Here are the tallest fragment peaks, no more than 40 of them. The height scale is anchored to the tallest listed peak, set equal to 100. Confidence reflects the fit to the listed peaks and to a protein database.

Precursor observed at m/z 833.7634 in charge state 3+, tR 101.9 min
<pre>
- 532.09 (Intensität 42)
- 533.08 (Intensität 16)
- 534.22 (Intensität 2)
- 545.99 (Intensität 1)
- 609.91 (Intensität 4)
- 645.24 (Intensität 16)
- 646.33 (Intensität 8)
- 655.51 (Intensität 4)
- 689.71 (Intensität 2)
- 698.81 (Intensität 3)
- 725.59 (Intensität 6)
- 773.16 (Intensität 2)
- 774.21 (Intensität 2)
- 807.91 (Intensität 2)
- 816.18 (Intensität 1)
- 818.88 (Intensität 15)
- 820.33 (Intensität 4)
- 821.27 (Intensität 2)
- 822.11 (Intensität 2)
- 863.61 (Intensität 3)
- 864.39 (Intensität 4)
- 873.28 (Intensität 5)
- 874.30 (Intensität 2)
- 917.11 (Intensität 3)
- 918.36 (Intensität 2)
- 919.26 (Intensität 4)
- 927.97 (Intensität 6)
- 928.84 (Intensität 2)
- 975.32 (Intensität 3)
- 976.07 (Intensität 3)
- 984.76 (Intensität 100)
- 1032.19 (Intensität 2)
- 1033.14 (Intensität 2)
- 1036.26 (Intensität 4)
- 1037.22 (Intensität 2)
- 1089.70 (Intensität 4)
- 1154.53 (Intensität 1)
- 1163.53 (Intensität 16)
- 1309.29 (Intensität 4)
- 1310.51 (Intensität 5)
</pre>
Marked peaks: y4 at 532.09, y5 +L at 645.24, y6 +Q at 773.16, y8 +GS at 917.11, y9 +D at 1032.19, b6 at 873.28, b7 +Y at 1036.26, b9 +C[Carbamidomethyl]I at 1309.29, b10++ +S at 698.81, b13++ +ADG at 820.33, b14++ +S at 863.61, b15++ +Q at 927.97, b16++ +L at 984.76, b19++ +PLF at 1163.53, b16-H2O++ at 975.32, y4 isotope at 533.08, y5 isotope at 646.33, y6 isotope at 774.21, b6 isotope at 874.30, b7 isotope at 1037.22
Ranked matches:
1. [TMT6plex]-LDSQSLYC[Carbamidomethyl]ISADGSQLPLFR - 0.90
Mods: a TMT 6/10/11-plex tag on the N-terminus and carbamidomethylation on C8 | Mass error: +0.2 ppm | Explained intensity: 77% | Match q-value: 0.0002 | Protein: NT-3 growth factor receptor (Ntrk3, Q6VNS1) | Position in protein: 182-201 | Organism: Mus musculus | Neutral mass: 2498.268 Da

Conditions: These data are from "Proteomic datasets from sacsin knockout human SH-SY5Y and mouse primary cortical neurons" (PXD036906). Organism of origin: Mus musculus. Proteins were cut into peptides with trypsin. Peptide fragmentation: CID. Fragments were measured at unit resolution, so match them within 0.5 m/z.